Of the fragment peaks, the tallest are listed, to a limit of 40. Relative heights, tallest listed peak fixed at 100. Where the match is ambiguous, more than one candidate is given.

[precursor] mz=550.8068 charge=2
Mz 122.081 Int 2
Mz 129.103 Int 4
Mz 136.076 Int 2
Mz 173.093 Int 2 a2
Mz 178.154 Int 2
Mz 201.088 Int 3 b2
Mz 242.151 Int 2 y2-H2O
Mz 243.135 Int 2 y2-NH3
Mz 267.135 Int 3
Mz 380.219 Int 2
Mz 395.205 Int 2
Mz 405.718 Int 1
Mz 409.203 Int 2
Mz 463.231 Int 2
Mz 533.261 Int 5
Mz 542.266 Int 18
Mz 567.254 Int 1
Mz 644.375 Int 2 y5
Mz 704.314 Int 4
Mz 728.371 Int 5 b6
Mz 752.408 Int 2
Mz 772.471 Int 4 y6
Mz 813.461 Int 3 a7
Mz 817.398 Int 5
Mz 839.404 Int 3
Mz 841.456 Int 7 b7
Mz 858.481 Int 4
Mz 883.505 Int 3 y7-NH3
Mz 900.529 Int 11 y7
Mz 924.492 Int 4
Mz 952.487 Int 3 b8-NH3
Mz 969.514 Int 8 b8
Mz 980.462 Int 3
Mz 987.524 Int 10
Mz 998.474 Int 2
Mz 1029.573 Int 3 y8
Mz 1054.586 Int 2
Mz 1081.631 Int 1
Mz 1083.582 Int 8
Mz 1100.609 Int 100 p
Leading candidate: AEQKRDIQL
Estimated confidence: 0.99
Monoisotopic mass: 1099.5986 Da | Mass error: +0.4 ppm | Intensity explained: 64% | Cleavages seen: 7 of 8 | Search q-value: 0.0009 | Source protein: E3 ubiquitin-protein ligase NRDP1 (RNF41, Q9H4P4) | Species: Homo sapiens | Precursor neutral mass: 1099.599 Da

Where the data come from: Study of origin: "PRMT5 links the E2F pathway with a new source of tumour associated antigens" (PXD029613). The biological source of the sample is Homo sapiens. Experimental condition: strain: HCT116; material: colon cancer cells. The peptides were not produced by a protease digestion step. Instrument = Orbitrap Fusion Lumos.